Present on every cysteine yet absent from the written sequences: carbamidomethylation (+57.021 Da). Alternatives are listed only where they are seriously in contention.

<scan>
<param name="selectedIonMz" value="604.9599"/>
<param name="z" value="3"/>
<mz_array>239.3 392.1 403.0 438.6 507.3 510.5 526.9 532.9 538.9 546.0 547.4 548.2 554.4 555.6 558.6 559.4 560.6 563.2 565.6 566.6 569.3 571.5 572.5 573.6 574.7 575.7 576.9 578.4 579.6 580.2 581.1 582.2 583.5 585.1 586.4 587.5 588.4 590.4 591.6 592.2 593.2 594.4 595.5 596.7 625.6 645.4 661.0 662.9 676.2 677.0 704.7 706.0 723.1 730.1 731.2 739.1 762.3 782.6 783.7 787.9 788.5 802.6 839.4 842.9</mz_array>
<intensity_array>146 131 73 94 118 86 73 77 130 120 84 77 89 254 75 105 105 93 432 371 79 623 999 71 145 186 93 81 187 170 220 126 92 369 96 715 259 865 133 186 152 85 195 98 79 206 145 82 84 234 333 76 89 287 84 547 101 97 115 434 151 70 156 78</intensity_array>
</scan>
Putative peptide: THSS(+79.97)PALSLGHGPVTGSK - 0.55; else THS(+79.97)SPALSLGHGPVTGSK - 0.25; else THSSPALS(+79.97)LGHGPVTGSK - 0.15
These differ only in where the modification sits.
Protein: PH and SEC7 domain-containing protein 2 (Psd2, Q6P1I6) | Position in protein: 743-760 | Protein's organism: Mus musculus | Precursor neutral mass: 1811.858 Da
Identified fragments (best match): 645.4 [y7], 782.6 [y8], 839.4 [y9], 661.0 [y14++], 787.9 [y16++], 239.3 [b2], 590.4 [b5], 585.1 [b11++], 739.1 [y16-H3PO4++], 392.1 [y8++ or y4], 571.5 [y17+++ or y6-NH3], 572.5 [prec-H3PO4+++]

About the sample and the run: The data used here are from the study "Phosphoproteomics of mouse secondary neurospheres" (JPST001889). The specimen is from Mus musculus. Conditions of this sample: material: secondary neurospheres (neural stem cells). enzyme=trypsin. Acquisition instrument: LTQ Orbitrap. MS2 resolution: low (0.5 m/z tolerance).